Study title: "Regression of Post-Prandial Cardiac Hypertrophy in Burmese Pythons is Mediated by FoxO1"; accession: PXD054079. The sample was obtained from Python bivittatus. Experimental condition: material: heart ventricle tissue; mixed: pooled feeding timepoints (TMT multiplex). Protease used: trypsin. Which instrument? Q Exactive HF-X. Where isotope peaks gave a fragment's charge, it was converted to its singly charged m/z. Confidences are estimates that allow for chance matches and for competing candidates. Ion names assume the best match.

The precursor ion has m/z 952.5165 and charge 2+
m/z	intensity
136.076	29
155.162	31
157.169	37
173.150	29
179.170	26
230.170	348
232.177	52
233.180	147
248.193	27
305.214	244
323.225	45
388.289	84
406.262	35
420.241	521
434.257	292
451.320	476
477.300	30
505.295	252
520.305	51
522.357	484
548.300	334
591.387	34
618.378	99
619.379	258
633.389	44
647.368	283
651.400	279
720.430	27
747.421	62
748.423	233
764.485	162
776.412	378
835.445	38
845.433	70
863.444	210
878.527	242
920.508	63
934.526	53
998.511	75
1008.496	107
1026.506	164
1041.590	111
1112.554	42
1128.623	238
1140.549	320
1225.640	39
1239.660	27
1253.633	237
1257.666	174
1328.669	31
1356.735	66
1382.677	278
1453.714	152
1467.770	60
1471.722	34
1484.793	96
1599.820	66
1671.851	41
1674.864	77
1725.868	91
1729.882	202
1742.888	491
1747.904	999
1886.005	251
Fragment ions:
b1 420.241
y2 522.357
y1 451.320
b4 776.412
b2 548.300
b7 1140.549
b3 647.368
y3 651.400
b9 1382.677
a3 619.379
cleaved tag 305.214
y5 878.527
y7 1128.623
b8 1253.633
b5 863.444
y8 1257.666
b6 1026.506
y4 764.485
b10 1453.714
y6 1041.590
b6-H2O 1008.496
y10 1484.793
a6 998.511
b5-H2O 845.433
y9 1356.735
y10-NH3 1467.770
a2 520.305
y3-H2O 633.389
a7 1112.554
a8 1225.640
a5 835.445
immonium Y 136.076
y8-H2O 1239.660
ID: (tmtpro)-DQVESYNLEAK(tmtpro) (99%)
Modified residues: a TMTpro tag on the N-terminus and a TMTpro tag on K11
Calculated monoisotopic mass: 1903.0184 Da
Error: +0.0 ppm
Share of listed intensity explained: 59%
Cleavages seen: 10 of 10
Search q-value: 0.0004
Species: Python bivittatus
Observed mass: 1903.018 Da
Residues the ladder does not order: none